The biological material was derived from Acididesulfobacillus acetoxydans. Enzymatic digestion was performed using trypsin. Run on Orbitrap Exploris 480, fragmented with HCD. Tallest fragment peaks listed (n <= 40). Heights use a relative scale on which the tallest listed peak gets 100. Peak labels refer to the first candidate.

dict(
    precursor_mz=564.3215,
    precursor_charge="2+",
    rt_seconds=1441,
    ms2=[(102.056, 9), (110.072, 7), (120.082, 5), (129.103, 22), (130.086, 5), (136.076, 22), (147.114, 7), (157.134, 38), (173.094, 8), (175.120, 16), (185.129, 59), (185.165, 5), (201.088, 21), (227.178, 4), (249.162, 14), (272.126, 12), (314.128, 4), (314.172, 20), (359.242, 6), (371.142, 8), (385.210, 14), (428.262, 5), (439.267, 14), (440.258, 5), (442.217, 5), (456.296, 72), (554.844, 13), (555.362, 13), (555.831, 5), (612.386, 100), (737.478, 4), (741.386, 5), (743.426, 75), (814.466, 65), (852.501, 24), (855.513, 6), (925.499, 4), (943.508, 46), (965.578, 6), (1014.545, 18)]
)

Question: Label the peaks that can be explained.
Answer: 175.120: y(1); 359.242: y(3); 456.296: y(4); 555.362: y(5); 612.386: y(6); 743.426: y(7); 814.466: y(8); 943.508: y(9); 1014.545: y(10); 185.129: b(2); 314.172: b(3); 385.210: b(4); 439.267: y(4)-NH3; 925.499: y(9)-H2O; 157.134: a(2); 173.094: internal AE-CO; 201.088: internal AE; 272.126: internal AEA; 102.056: immonium E

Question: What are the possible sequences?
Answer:
- LAEAMGVPALR (confidence 99%)

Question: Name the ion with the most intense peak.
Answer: m/z: 612.386 | Ion: y(6) | Description: the last 6 residues (GVPALR), charge 1+

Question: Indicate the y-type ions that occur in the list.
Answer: y1, y3, y4, y5, y6, y7, y8, y9 and y10.

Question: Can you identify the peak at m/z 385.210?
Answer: Ion b(4) is the peak at m/z 385.210: the first 4 residues (LAEA), charge 1+.